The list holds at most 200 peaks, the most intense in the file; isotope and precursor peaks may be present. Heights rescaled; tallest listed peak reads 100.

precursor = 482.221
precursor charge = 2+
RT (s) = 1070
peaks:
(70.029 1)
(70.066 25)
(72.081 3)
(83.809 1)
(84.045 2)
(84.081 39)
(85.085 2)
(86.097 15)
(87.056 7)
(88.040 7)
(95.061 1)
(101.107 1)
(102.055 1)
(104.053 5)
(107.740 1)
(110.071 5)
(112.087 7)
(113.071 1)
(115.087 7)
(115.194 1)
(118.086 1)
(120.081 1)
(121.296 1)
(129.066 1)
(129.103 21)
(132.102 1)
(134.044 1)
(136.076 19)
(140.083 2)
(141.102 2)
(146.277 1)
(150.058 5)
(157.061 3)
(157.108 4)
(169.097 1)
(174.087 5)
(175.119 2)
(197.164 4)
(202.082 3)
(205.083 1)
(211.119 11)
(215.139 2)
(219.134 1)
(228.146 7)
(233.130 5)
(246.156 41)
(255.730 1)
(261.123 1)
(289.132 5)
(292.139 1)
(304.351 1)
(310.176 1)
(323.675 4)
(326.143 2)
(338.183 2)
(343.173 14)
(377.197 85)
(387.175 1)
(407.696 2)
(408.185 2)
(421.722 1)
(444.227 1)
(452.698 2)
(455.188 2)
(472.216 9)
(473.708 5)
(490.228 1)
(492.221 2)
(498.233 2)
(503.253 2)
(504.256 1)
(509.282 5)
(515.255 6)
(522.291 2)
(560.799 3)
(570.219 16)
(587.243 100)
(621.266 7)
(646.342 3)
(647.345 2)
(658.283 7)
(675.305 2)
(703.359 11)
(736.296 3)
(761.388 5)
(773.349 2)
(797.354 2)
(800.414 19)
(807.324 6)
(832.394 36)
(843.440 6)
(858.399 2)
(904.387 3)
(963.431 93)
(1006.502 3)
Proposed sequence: RADEDARM [99%]
Mods: none
Elemental formula: C36H62N14O15S
Calculated monoisotopic mass: 962.4240 Da
Cleavages seen: 7 of 7
Species: Homo sapiens
Annotation: imm. E-18 = 84.045, imm. D = 88.040, imm. E = 102.055, imm. M = 104.053, imm. R-17 = 112.087, y1 = 150.058, b2-17 = 211.119, b2 = 228.146, y2-17 = 289.132, b3-17 = 326.143, b3 = 343.173, y3 = 377.197, b7^2+ = 407.696, b4-17 = 455.188, b4 = 472.216, prec-17^2+ = 473.708, y4 = 492.221, b5-17 = 570.219, b5 = 587.243, y5 = 621.266, b6 = 658.283, y6 = 736.296, b7-17 = 797.354, y7 = 807.324, prec = 963.431

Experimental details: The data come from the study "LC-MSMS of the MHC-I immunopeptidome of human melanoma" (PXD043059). The sample derives from Homo sapiens. Recorded for this sample: extract: MHC class I immunoprecipitated peptides. No digest: the peptides were measured without adding a protease. Instrument used: orbitrap.